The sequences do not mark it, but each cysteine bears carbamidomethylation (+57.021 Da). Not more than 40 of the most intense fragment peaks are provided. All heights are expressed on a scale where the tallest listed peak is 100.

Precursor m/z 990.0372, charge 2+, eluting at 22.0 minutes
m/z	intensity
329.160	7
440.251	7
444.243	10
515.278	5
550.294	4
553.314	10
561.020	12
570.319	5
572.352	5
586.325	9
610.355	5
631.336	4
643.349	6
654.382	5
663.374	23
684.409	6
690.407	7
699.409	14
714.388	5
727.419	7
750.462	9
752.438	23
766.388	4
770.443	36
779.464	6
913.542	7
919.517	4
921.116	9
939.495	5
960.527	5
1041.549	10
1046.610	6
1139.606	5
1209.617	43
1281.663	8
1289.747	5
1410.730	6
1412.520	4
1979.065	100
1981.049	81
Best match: LATVSVGAAPAAGAAAGGAAPAKE
Assignment confidence: high
Chemical formula: C85H143N25O29; Share of listed intensity explained: 49%; Bond coverage: 7 of 23; Measured neutral mass: 1978.060 Da
Assigned peaks: 1979.065 precursor; 1209.617 y15; 770.443 b9; 752.438 b9-H2O; 699.409 b8; 444.243 y4; 1041.549 y13; 586.325 y6; 643.349 y7; 515.278 y5; 610.355 b7-H2O

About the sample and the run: The sample derives from Phytophthora nicotianae. Recorded for this sample: material: zoospore flagella membrane fraction; time: zoospore stage; medium: V8 liquid medium, then 2% water agar for 7 days, zoospores released in water; extract: membrane-enriched (Mem-PER), SDS-PAGE gel band in-gel tryptic digest. The proteins underwent trypsin digestion. MS used: timsTOF Pro.